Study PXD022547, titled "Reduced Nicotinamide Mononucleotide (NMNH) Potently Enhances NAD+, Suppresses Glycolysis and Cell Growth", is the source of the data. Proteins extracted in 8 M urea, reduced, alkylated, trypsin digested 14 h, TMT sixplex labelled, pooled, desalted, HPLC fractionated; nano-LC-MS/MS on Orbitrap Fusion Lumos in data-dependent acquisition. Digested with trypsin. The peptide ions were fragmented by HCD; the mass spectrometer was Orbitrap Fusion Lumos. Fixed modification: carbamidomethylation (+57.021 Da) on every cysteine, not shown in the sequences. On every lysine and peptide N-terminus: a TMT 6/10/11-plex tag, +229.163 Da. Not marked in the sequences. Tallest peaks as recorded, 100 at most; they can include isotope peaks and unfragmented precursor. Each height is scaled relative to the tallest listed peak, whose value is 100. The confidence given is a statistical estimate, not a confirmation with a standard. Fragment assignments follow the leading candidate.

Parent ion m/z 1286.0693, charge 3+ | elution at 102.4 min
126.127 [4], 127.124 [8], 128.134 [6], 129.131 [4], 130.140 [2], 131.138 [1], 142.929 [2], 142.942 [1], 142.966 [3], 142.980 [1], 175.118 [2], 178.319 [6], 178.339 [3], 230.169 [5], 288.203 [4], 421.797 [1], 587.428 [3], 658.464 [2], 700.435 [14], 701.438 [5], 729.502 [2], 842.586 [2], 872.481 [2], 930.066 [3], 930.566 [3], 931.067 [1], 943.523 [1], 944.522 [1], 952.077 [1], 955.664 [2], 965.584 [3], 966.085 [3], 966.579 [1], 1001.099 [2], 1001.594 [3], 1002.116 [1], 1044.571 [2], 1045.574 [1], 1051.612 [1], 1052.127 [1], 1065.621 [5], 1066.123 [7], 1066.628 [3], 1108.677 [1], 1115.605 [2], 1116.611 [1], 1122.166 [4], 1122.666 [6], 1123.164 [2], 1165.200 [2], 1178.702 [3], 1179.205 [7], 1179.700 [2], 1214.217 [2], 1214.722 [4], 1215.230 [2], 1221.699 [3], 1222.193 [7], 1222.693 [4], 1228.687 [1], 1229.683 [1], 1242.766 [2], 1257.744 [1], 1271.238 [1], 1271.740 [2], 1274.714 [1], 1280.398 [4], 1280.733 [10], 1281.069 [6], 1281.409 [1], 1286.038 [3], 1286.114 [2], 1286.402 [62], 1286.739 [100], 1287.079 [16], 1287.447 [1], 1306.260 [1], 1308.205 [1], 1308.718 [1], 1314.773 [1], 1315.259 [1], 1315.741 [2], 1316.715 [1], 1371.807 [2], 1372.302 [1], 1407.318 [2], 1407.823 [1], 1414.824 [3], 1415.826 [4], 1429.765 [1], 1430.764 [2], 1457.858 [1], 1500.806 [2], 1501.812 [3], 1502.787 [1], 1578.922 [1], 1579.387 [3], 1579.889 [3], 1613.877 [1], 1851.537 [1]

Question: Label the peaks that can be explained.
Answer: 175.118 y1; 288.203 y2; 700.435 y6; 872.481 y8; 943.523 y9; 1044.571 y10; 1115.605 y11; 1228.687 y12; 1315.741 y13; 1429.765 y14; 1500.806 y15; 1613.877 y16; 1221.699 y22++; 587.428 b1; 658.464 b2; 729.502 b3; 842.586 b4; 421.797 b4++; 955.664 b5; 1242.766 b8; 1414.824 b10; 930.066 b12++; 965.584 b13++; 1001.099 b14++; 1065.621 b15++; 1122.166 b16++; 1178.702 b17++; 1214.217 b18++; 1271.238 b19++; 1314.773 b20++; 1306.260 b20-NH3++; 1280.398 precursor-NH3+++; 230.169 tag ion; 126.127 reporter ion; 127.124 reporter ion; 128.134 reporter ion; 129.131 reporter ion; 130.140 reporter ion; 131.138 reporter ion; 701.438 y6 13C; 930.566 b12++ 13C; 931.067 b12++ 13C2; 944.522 y9 13C; 966.085 b13++ 13C; 966.579 b13++ 13C2; 1001.594 b14++ 13C; 1045.574 y10 13C; 1066.123 b15++ 13C; 1066.628 b15++ 13C2; 1116.611 y11 13C; 1122.666 b16++ 13C; 1123.164 b16++ 13C2; 1179.205 b17++ 13C; 1179.700 b17++ 13C2; 1214.722 b18++ 13C; 1215.230 b18++ 13C2; 1222.193 y22++ 13C; 1222.693 y22++ 13C2; 1229.683 y12 13C; 1271.740 b19++ 13C; 1280.733 precursor-NH3+++ 13C; 1281.069 precursor-NH3+++ 13C2; 1281.409 precursor-NH3+++ 13C3; 1415.826 b10 13C; 1430.764 y14 13C; 1501.812 y15 13C

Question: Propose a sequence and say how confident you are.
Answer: KAAIISAEGDSKAAELIANSLATAGDGLIELR
Est. probability: 0.99

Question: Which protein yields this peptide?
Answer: Prohibitin 1 (PHB1, P35232), residues 208 to 239.